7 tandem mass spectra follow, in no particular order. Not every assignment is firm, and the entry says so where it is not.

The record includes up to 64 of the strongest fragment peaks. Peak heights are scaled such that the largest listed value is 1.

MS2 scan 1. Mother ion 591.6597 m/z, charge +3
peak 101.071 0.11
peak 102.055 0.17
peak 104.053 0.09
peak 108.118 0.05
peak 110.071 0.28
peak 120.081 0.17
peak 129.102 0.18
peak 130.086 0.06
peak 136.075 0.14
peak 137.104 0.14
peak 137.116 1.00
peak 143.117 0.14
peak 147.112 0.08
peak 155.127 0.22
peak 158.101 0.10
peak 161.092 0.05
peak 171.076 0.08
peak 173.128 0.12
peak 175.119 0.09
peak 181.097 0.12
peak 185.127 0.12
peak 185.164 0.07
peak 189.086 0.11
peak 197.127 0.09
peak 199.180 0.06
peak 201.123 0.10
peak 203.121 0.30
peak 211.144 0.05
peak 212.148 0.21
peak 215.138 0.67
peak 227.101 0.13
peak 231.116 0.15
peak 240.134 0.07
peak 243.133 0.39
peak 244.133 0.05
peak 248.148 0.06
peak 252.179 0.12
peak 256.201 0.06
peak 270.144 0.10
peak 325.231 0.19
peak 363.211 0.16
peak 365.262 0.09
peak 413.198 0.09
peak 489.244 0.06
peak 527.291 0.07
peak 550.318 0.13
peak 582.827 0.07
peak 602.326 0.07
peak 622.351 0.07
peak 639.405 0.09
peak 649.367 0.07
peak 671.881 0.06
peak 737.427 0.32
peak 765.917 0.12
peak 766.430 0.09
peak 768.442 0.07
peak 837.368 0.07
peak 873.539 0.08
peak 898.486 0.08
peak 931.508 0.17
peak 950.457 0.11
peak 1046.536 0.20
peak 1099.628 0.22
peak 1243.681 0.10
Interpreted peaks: 155.127 y1 +K[Label:13C(6)15N(2)], 212.148 y2 +G, 325.231 y3 +L, 527.291 y5 +SD, 737.427 y7 +PL, 873.539 y8 +K[Label:13C(6)15N(2)], 1099.628 y10 +PE, 550.318 y10++, 1243.681 y12 +GS, 622.351 y12++, 671.881 y13++ +V, 765.917 y15++ +ST, 243.133 b2 +LE, 137.116 y1-H2O, 413.198 b4-H2O, 215.138 a2, 363.211 internal PEK[Label:13C(6)15N(2)], 102.055 imm(E)
Rank 1: LESTVGSPEK[Label:13C(6)15N(2)]PLSDLGK[Label:13C(6)15N(2)]
Assignment confidence: 99%
Other candidates: none
Modifications: a heavy SILAC label on K10 and a heavy SILAC label on K17
Share of listed intensity explained: 47%
Cleavages seen: 10 of 16
Protein: Histone acetyltransferase KAT8 (KAT8, Q9H7Z6)
Position in protein: 342-358
Protein's organism: Homo sapiens

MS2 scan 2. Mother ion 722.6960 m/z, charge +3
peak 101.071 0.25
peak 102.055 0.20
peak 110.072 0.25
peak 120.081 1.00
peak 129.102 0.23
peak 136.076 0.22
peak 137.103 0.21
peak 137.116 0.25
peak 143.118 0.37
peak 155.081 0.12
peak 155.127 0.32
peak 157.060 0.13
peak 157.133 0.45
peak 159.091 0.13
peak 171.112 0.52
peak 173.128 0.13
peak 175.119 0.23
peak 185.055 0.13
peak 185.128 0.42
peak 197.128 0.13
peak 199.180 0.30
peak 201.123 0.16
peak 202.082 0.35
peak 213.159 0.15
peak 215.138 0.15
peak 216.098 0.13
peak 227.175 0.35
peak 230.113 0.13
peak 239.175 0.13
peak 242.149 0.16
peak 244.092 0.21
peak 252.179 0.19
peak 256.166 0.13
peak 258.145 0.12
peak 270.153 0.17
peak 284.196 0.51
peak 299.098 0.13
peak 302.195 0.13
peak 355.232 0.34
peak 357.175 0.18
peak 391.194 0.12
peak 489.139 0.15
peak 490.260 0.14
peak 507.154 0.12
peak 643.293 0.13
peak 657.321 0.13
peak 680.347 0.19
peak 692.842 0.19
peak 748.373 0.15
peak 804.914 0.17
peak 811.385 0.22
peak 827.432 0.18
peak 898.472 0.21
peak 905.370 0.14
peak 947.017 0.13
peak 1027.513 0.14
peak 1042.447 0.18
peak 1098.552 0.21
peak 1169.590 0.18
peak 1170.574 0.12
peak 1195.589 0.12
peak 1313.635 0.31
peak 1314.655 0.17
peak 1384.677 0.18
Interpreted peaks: 155.127 y1 +K[Label:13C(6)15N(2)], 270.153 y2 +D, 643.293 y5 +NC[Carbamidomethyl]V, 1042.447 y8 +HFD, 748.373 y12++, 804.914 y13++ +I, 202.082 b2 +SN, 137.116 y1-H2O, 185.055 b2-NH3, 299.098 b3-NH3, 357.175 internal NEI, 101.071 imm(Q), 102.055 imm(E), 110.072 imm(H), 120.081 imm(F)
Rank 1: SNNEIILVLQHFDNC[Carbamidomethyl]VDK[Label:13C(6)15N(2)]
Assignment confidence: 90%
Other candidates: none
Modifications: carbamidomethylation on C15 and a heavy SILAC label on K18
Share of listed intensity explained: 28%
Cleavages seen: 7 of 17
Protein: Spermatogenesis-associated serine-rich protein 2 (SPATS2, Q86XZ4)
Position in protein: 47-64
Protein's organism: Homo sapiens

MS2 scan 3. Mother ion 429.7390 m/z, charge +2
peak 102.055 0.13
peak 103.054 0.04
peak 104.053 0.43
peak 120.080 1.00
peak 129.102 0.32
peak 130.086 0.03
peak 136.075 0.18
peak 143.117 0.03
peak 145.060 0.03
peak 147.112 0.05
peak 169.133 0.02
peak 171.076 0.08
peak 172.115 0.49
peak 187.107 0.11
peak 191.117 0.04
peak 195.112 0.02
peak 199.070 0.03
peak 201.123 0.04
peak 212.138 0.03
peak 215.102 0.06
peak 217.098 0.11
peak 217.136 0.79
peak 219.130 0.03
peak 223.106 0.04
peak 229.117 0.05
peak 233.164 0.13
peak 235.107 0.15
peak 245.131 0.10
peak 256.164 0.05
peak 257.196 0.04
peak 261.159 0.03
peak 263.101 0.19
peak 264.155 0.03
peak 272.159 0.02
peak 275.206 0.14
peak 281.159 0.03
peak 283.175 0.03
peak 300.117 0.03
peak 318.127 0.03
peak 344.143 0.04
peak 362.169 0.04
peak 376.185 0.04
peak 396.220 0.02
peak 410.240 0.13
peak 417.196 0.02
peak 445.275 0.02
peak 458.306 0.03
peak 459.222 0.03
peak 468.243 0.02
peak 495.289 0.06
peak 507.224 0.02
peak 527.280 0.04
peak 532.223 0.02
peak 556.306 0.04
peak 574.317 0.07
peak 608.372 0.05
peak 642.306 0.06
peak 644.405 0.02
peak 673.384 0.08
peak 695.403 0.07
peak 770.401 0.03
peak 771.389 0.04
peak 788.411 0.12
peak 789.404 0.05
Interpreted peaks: 396.220 y3 +NPR[Label:13C(6)15N(4)], 495.289 y4 +V, 608.372 y5 +I, 695.403 y6 +S, 223.106 a2, 136.075 imm(Y)
Rank 1: YSIVNPR[Label:13C(6)15N(4)]
Assignment confidence: 60%
Other candidates: none

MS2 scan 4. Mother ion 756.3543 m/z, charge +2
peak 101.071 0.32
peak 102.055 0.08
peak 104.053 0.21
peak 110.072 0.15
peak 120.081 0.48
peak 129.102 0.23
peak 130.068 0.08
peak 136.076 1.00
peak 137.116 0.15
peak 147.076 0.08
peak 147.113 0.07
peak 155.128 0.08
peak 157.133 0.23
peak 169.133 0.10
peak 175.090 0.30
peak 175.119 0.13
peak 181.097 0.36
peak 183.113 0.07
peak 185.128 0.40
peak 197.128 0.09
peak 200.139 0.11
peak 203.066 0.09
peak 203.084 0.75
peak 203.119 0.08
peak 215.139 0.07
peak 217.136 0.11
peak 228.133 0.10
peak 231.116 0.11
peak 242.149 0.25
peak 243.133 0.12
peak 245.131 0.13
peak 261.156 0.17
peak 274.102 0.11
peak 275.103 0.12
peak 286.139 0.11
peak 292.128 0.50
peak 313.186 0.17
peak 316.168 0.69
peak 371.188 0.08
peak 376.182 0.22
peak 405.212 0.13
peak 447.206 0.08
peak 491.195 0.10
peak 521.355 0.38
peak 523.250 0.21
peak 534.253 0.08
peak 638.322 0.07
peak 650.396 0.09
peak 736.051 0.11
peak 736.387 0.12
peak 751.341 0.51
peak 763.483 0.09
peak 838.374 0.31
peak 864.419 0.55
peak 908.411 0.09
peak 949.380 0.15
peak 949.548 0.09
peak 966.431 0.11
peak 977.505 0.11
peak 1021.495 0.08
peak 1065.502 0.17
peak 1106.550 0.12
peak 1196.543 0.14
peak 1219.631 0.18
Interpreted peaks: 147.113 y1 +K, 376.182 y3 +D[Carbamidomethyl]G, 523.250 y4 +F, 751.341 y6 +PM, 838.374 y7 +S, 966.431 y8 +Q, 1065.502 y9 +V, 1196.543 y10 +M, 203.084 b2 +MA, 316.168 b3 +I, 447.206 b4 +M, 129.102 y1-H2O, 175.090 a2, 101.071 imm(Q), 104.053 imm(M), 120.081 imm(F)
Rank 1: MAIMVQSPMFD[Carbamidomethyl]GK
Assignment confidence: 30%
Other candidates: none

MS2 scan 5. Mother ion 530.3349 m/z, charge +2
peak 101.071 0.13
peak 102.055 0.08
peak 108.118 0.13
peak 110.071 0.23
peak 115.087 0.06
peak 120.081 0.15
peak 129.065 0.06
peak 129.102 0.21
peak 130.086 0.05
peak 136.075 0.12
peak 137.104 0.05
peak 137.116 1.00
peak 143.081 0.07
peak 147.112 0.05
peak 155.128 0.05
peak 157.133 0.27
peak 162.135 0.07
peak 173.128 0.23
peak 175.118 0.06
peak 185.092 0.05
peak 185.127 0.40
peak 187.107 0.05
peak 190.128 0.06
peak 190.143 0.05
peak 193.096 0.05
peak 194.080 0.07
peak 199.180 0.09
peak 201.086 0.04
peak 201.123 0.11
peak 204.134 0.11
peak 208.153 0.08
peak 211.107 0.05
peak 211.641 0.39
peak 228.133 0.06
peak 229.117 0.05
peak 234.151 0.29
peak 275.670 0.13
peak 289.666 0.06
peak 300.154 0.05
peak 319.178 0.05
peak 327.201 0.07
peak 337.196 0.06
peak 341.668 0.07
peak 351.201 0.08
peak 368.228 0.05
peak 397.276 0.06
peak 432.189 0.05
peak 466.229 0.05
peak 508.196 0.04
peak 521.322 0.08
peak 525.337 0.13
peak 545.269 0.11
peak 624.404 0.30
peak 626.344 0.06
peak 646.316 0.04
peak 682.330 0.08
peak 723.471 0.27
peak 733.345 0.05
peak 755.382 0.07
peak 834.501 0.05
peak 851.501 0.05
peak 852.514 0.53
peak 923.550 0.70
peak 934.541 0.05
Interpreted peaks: 185.127 y1 +R[Label:13C(6)15N(4)], 397.276 y3 +VI, 525.337 y4 +Q, 624.404 y5 +V, 723.471 y6 +V, 852.514 y7 +E, 923.550 y8 +A, 208.153 b2 +K[Label:13C(6)15N(2)]A, 337.196 b3 +E, 834.501 y7-H2O, 190.143 b2-H2O, 300.154 internal AEV, 327.201 internal VVQ, 101.071 imm(Q), 102.055 imm(E)
Rank 1: K[Label:13C(6)15N(2)]AEVVQVIR[Label:13C(6)15N(4)]
Assignment confidence: 99%
Other candidates: none
Modifications: a heavy SILAC label on K1 and a heavy SILAC label on R9
Share of listed intensity explained: 35%
Cleavages seen: 7 of 8
Protein: Coiled-coil domain-containing protein 86 (CCDC86, Q9H6F5)
Position in protein: 315-323
Protein's organism: Homo sapiens

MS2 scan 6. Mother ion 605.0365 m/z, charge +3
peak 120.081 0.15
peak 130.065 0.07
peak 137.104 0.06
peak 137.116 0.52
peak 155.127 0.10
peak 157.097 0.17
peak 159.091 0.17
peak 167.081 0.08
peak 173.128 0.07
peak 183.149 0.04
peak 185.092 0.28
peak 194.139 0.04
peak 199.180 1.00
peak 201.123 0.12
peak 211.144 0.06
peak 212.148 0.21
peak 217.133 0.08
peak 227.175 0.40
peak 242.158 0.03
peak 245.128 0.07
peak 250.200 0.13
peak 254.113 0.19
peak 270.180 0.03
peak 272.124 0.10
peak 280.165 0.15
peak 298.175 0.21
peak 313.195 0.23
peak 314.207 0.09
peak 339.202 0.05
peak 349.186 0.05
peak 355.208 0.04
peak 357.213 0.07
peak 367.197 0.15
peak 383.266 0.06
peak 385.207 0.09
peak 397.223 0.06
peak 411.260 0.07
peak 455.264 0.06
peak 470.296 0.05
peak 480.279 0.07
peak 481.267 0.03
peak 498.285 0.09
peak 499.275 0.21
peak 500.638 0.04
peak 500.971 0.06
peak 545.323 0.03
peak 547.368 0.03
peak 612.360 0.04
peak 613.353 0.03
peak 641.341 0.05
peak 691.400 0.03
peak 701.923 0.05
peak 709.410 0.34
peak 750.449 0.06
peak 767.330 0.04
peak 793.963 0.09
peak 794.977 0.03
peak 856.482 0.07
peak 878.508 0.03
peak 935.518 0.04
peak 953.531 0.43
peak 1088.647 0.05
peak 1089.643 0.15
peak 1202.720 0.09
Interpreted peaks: 155.127 y1 +K[Label:13C(6)15N(2)], 212.148 y2 +G, 313.195 y3 +T, 499.275 y4 +W, 612.360 y5 +L, 709.410 y6 +P, 355.208 y6++, 856.482 y7 +F, 953.531 y8 +P, 1089.643 y9 +K[Label:13C(6)15N(2)], 545.323 y9++, 1202.720 y10 +L, 701.923 y12++ +SI, 750.449 y13++ +P, 500.638 y13+++, 793.963 y14++ +S, 227.175 b2 +LL, 314.207 b3 +S, 411.260 b4 +P, 137.116 y1-H2O, 194.139 y2-H2O, 481.267 y4-H2O, 691.400 y6-H2O, 935.518 y8-H2O, 480.279 b5-H2O, 199.180 a2, 383.266 a4, 157.097 internal SP-CO, 167.081 internal SP-H2O, 173.128 internal LS-CO, 183.149 internal PL-CO, 185.092 internal SP, 201.123 internal LS, 211.144 internal PL, 217.133 internal PF-CO, 245.128 internal PF, 250.200 internal LK[Label:13C(6)15N(2)], 254.113 internal SPS-H2O, 272.124 internal SPS, 280.165 internal LSP-H2O, 298.175 internal LSP, 385.207 internal LSPS, 397.223 internal PLW, 455.264 internal PFPL, 547.368 internal PSILK[Label:13C(6)15N(2)], 641.341 internal PFPLW, 120.081 imm(F), 159.091 imm(W), 500.971 y13+++ M+1
Rank 1: LLSPSILK[Label:13C(6)15N(2)]PFPLWTGK[Label:13C(6)15N(2)]
Assignment confidence: 99%
Other candidates: none
Modifications: a heavy SILAC label on K8 and a heavy SILAC label on K16
Share of listed intensity explained: 89%
Cleavages seen: 13 of 15
Protein: DNA-directed RNA polymerase I subunit RPA1 (POLR1A, O95602)
Position in protein: 670-685
Protein's organism: Homo sapiens

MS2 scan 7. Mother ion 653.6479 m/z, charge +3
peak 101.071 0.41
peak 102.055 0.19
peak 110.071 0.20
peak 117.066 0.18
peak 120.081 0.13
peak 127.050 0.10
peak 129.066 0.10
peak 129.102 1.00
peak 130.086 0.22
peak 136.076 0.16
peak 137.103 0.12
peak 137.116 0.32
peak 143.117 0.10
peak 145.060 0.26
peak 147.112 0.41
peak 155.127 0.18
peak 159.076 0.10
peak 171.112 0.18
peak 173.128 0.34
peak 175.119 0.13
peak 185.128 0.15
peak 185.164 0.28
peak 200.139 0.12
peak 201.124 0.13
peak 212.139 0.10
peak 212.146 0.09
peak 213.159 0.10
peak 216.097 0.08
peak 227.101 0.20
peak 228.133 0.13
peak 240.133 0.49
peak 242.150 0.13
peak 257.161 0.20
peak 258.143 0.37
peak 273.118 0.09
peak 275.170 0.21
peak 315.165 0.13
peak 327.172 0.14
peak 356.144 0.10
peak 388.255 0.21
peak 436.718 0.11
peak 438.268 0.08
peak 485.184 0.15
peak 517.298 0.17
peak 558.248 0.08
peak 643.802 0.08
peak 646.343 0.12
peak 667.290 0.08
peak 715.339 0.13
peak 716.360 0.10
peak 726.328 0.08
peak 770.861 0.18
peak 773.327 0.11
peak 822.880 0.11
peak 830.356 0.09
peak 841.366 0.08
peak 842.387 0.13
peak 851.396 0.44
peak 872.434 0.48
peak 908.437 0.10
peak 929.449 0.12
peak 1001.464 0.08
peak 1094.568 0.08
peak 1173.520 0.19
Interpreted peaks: 147.112 y1 +K, 275.170 y2 +Q, 388.255 y3 +L, 517.298 y4 +E, 646.343 y5 +E, 872.434 y7 +PE, 436.718 y7++, 1001.464 y8 +E, 1173.520 y9 +D[Carbamidomethyl], 715.339 y12++ +GAK, 822.880 y14++ +SQ, 851.396 y15++ +G, 145.060 b2 +GS, 258.143 b3 +L, 315.165 b4 +G, 129.102 y1-H2O, 130.086 y1-NH3, 257.161 y2-H2O, 770.861 y13-NH3++, 842.387 y15-H2O++, 127.050 b2-H2O, 240.133 b3-H2O, 117.066 a2, 129.066 internal GA, 143.117 internal LG-CO, 171.112 internal LG, 173.128 internal SL-CO, 200.139 internal AK, 201.124 internal SL, 216.097 internal SQ, 227.101 internal EP, 242.150 internal LQ, 273.118 internal GSQ, 356.144 internal EPE, 485.184 internal EPEE, 726.328 internal PEEELQ, 101.071 imm(Q), 102.055 imm(E)
Rank 1: GSLGSQGAKD[Carbamidomethyl]EPEEELQK
Assignment confidence: 70%
Other candidates: GSLGSQGAKDE[Carbamidomethyl]PEEELQK [15%]
Protein: Treacle protein (TCOF1, Q13428)
Position in protein: 1406-1423
Protein's organism: Homo sapiens

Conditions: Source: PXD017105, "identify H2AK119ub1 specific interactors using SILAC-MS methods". Sample source (organism): Homo sapiens. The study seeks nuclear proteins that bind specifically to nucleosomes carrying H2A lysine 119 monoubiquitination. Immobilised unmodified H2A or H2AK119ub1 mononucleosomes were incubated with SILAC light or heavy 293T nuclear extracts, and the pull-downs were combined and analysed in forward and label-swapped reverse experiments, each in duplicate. SILAC-labelled 293T nuclear extract; pull-down with biotinylated H2A or H2AK119ub1 mononucleosomes on streptavidin beads; light and heavy eluates combined, in-gel digested; nano-LC-MS/MS on Easy nLC 1000 with Q Exactive. Experimental condition: strain: HEK293T; material: nuclear extract pull-down; extract: mononucleosome pull-down, in-gel digest; bait: H2AK119ub1 mononucleosome and unmodified H2A mononucleosome mixed. Proteins were proteolysed with trypsin. Instrument: Q Exactive (fragmentation by HCD).